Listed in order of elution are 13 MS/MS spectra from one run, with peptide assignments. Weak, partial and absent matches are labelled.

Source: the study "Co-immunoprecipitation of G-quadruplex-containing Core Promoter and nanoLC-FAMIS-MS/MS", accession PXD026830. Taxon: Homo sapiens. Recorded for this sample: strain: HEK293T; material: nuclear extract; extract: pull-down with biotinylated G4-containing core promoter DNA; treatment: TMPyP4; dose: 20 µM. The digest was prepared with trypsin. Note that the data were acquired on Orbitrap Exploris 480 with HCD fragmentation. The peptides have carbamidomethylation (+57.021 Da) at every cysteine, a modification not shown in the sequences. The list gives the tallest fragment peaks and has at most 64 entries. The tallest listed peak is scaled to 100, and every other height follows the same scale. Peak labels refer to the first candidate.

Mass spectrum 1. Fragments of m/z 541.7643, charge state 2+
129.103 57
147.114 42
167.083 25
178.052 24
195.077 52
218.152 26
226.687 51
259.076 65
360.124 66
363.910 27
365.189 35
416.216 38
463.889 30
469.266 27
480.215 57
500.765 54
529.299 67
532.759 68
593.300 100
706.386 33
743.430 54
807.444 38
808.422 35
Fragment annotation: y(1) = 147.114, y(2) = 218.152, y(3) = 365.189, y(4) = 480.215, y(5) = 593.300, y(6) = 706.386, y(1)-H2O = 129.103, y(4)-CH4SO = 416.216, y(5)-CH4SO = 529.299, b(2)-NH3 = 259.076, b(3)-NH3 = 360.124, p-H2O++ = 532.759
Potential peptides:
1) QM(ox)TLLDM(ox)AK: secure, 99%

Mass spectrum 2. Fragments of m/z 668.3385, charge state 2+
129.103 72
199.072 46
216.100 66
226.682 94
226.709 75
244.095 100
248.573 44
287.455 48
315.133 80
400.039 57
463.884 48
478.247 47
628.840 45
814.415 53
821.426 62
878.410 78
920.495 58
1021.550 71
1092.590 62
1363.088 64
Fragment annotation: y(4) = 478.247, y(7) = 821.426, y(8) = 920.495, y(9) = 1021.550, y(10) = 1092.590, b(2) = 244.095, b(3) = 315.133, y(1)-H2O = 129.103, a(2) = 216.100
Potential peptides:
1) NEATVETLTETK: probable, 90%

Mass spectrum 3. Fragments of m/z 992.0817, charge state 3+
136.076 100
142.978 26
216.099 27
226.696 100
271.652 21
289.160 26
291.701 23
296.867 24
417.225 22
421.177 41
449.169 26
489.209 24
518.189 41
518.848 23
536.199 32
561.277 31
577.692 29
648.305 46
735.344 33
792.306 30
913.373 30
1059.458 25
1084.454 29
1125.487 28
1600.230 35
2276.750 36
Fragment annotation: y(3) = 289.160, y(4) = 417.225, y(6) = 561.277, y(7) = 648.305, y(8) = 735.344, b(4) = 449.169, b(5) = 536.199, b(7) = 792.306, b(5)-H2O = 518.189, SQ internal = 216.099, PYNN internal = 489.209, Y immonium = 136.076
Potential peptides:
1) (pyro)-QSSYSQQPYNNQGQQQNM(ox)ESSGSQGGR: probable, 90%

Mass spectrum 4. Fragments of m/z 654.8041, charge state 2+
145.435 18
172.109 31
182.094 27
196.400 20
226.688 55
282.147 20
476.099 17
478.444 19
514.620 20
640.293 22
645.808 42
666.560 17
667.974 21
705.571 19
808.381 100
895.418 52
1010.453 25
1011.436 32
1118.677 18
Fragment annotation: y(5) = 640.293, y(7) = 808.381, y(8) = 895.418, y(9) = 1010.453, b(2)-H2O = 182.094, b(3)-NH3 = 282.147, a(2) = 172.109, p-H2O++ = 645.808
Potential peptides:
1) QAVDSPAASFCR: probable, 90%

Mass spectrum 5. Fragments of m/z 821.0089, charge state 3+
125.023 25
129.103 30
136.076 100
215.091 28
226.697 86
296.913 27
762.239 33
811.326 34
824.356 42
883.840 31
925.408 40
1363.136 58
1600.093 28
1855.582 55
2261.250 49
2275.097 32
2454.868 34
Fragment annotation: y(8) = 824.356, y(9) = 925.408, b(6) = 811.326, y(1)-H2O = 129.103, Y immonium = 136.076
Potential peptides:
1) FM(ox)CEVQVEGYNYTGM(ox)GNSTNK: uncertain, 60%
2) other: uncertain, 40%

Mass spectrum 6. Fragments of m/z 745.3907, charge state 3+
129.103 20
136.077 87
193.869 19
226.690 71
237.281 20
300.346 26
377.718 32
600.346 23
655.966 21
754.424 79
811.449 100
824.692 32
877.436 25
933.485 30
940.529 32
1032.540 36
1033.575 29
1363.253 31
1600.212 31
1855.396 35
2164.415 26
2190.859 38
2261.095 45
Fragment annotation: y(6) = 600.346, y(8) = 754.424, y(8)++ = 377.718, y(9) = 811.449, b(9) = 933.485, b(10) = 1032.540, Y immonium = 136.077
Potential peptides:
1) KAGNLTNAYVYEVGPGPGGITR: uncertain, 60%
2) other: uncertain, 40%

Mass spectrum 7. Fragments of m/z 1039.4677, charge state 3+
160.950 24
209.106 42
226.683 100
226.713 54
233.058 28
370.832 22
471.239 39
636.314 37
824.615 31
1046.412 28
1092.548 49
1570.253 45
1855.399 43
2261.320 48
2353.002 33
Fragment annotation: y(5) = 636.314, y(9) = 1092.548, b(2) = 209.106, b(4) = 471.239, b(9) = 1046.412, b(20) = 2353.002
Potential peptides:
1) AHVYCEGNDVYDVM(ox)LNQTNLQFNNNK: uncertain, 60%
2) other: uncertain, 40%

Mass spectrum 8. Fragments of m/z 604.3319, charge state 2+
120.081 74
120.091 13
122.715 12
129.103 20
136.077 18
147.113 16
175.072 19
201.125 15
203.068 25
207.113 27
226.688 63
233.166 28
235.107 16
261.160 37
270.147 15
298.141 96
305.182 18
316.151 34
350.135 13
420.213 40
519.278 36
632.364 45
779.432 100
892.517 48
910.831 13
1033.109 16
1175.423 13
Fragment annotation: y(1) = 147.113, y(3) = 305.182, y(4) = 420.213, y(5) = 519.278, y(6) = 632.364, y(7) = 779.432, y(8) = 892.517, b(2) = 203.068, b(3) = 316.151, y(1)-H2O = 129.103, b(3)-H2O = 298.141, a(2) = 175.072, SL internal = 201.125, IF-CO internal = 233.166, IF internal = 261.160, F immonium = 120.081
Potential peptides:
1) DSLIFLVDASK: secure, 99%

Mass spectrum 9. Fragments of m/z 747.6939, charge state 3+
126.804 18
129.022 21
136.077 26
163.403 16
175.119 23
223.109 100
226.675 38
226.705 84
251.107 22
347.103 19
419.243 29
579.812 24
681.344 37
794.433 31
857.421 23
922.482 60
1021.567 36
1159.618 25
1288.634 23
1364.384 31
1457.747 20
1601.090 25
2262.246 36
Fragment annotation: y(1) = 175.119, y(3) = 419.243, y(5) = 681.344, y(6) = 794.433, y(7) = 922.482, y(8) = 1021.567, y(9)++ = 579.812, b(2) = 251.107, y(14)-NH3++ = 857.421, a(2) = 223.109, Y immonium = 136.077
Potential peptides:
1) SYM(ox)LQDSLEHVQLFDLMR: probable, 90%

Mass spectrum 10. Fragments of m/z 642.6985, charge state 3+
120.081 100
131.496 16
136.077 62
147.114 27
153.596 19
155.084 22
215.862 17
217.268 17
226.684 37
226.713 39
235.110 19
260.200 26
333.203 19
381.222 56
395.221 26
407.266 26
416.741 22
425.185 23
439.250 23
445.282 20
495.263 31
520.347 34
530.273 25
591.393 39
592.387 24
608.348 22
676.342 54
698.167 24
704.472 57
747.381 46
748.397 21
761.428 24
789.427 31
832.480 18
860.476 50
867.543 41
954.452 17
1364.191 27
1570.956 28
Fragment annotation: y(1) = 147.114, y(2) = 260.200, y(3) = 407.266, y(4) = 520.347, y(5) = 591.393, y(6) = 704.472, y(7) = 867.543, b(5) = 676.342, b(6) = 789.427, b(6)++ = 395.221, b(7) = 860.476, b(9)++ = 530.273, AY internal = 235.110, LALF internal = 445.282, F immonium = 120.081, Y immonium = 136.077
Potential peptides:
1) KRDFELAQAYLALFLK: secure, 99%

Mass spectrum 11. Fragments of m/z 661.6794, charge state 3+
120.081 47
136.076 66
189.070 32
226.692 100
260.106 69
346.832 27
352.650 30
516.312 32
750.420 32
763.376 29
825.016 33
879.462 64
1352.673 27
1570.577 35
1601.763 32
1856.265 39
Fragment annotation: y(5) = 516.312, y(7) = 750.420, y(8) = 879.462, b(2) = 189.070, b(3) = 260.106, Y immonium = 136.076
Potential peptides:
1) GMALVLYNEIEYAQAAVK: probable, 90%

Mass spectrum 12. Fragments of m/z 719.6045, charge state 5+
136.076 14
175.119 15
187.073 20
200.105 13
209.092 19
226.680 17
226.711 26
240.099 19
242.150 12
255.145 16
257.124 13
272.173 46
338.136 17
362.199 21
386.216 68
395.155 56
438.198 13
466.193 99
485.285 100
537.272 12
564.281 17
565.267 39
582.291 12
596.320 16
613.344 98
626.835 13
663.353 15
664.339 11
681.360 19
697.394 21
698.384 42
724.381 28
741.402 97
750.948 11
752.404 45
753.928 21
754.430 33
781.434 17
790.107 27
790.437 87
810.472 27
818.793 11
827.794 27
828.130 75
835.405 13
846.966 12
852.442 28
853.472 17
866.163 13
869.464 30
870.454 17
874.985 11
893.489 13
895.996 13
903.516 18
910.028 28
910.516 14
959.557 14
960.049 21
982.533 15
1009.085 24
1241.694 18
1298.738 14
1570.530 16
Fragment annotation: y(1) = 175.119, y(2) = 272.173, y(3) = 386.216, y(4) = 485.285, y(5) = 613.344, y(6) = 741.402, y(7) = 869.464, b(6) = 582.291, b(7) = 681.360, b(8) = 752.404, y(2)-NH3 = 255.145, y(5)-NH3 = 596.320, y(6)-NH3 = 724.381, y(7)-NH3 = 852.442, b(2)-NH3 = 209.092, b(3)-NH3 = 338.136, b(4)-NH3 = 395.155, b(5)-NH3 = 466.193, b(6)-H2O = 564.281, b(6)-NH3 = 565.267, b(7)-H2O = 663.353, b(7)-NH3 = 664.339, b(17)-NH3++ = 893.489, b(23)-NH3++ = 1241.694, EG internal = 187.073, AQ internal = 200.105, QL internal = 242.150, QQ internal = 257.124, Y immonium = 136.076
Potential peptides:
1) QPEGAVVAQLFEVIHLALGHYLLILQQQVNPR: probable, 90%

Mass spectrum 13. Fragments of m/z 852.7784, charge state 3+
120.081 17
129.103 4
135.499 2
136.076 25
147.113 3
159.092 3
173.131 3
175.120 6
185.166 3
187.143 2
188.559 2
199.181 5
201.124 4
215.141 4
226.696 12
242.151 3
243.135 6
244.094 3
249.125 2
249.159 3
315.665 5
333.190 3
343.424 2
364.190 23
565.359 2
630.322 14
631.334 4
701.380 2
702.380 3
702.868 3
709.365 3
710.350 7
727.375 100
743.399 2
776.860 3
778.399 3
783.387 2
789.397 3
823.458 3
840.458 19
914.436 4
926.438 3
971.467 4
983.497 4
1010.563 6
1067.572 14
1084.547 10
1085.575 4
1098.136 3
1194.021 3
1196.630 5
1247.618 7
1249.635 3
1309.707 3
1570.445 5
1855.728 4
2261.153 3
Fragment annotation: y(1) = 175.120, y(3) = 333.190, y(6) = 630.322, y(6)++ = 315.665, y(7) = 727.375, y(7)++ = 364.190, y(8) = 840.458, y(10) = 1010.563, y(11) = 1067.572, y(12) = 1196.630, y(13) = 1309.707, b(9) = 914.436, b(10) = 971.467, b(11) = 1084.547, b(12) = 1247.618, y(7)-H2O = 709.365, y(7)-NH3 = 710.350, LE-CO internal = 215.141, LE internal = 243.135, EGG internal = 244.094, F immonium = 120.081, Y immonium = 136.076
Potential peptides:
1) FGFSSGAFLGLYLEGGLLPPAESAR: secure, 99%